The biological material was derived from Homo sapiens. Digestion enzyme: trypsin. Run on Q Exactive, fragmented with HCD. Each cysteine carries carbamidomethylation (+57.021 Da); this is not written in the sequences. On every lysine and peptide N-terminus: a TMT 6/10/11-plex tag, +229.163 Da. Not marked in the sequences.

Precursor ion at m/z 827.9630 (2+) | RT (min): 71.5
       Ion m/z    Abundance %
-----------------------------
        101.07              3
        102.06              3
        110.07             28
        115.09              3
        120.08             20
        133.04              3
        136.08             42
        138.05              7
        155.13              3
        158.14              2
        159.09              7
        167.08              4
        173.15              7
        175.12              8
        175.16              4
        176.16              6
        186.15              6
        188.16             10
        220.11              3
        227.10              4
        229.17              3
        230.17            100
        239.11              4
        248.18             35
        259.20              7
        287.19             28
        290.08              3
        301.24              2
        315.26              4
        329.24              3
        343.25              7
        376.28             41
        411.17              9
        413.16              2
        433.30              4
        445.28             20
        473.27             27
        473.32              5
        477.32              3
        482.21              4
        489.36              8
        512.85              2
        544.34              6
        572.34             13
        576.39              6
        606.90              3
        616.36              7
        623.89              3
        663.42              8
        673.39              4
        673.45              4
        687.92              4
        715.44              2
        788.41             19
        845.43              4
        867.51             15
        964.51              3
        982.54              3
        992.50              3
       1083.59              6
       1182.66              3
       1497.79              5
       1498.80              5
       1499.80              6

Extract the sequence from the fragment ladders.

Precursor (2+) at m/z 827.9630: neutral mass 1653.911 Da.

With water plus a proton (19.018) as the starting point, the y ladder from the C-terminus reads:
y1 376.28: +357.26 = K(+229.16)
y2 489.36: +113.08 = L/I
y3 576.39: +87.03 = S
y4 663.42: +87.03 = S
y6 867.51: +204.09 = a gap (could be F + G, in either order)
y7 982.54: +115.03 = D
y8 1083.59: +101.05 = T
y9 1182.66: +99.07 = V
Interval from the last y ion to the full peptide (MH+): 472.26 = a gap (could be D + Q, or E + N, or G + W, after taking off the terminal +229.16, in either order)

b series | from N-terminus | start H+ (1.007):
b1 287.19: +286.18 = G with the terminal +229.16
b2 473.27: +186.08 = W
b3 572.34: +99.07 = V
b4 673.39: +101.05 = T
b5 788.41: +115.02 = D
b6 845.43: +57.02 = G
b7 992.50: +147.07 = F

The peptide GWVTDGFSSLK is the match, with a theoretical mass of 1653.913 Da. These steps cannot tell L from I.

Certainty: firm
Explained peaks:
m/z 120.08: imm(F)
m/z 159.09: imm(W)
m/z 230.17: cleaved tag
m/z 259.20: a1
m/z 287.19: b1
m/z 376.28: y1
m/z 445.28: a2
m/z 473.27: b2
m/z 489.36: y2
m/z 544.34: a3
m/z 572.34: b3
m/z 576.39: y3
m/z 663.42: y4
m/z 673.39: b4
m/z 788.41: b5
m/z 845.43: b6
m/z 867.51: y6
m/z 964.51: a7
m/z 982.54: y7
m/z 992.50: b7
m/z 1083.59: y8
m/z 1182.66: y9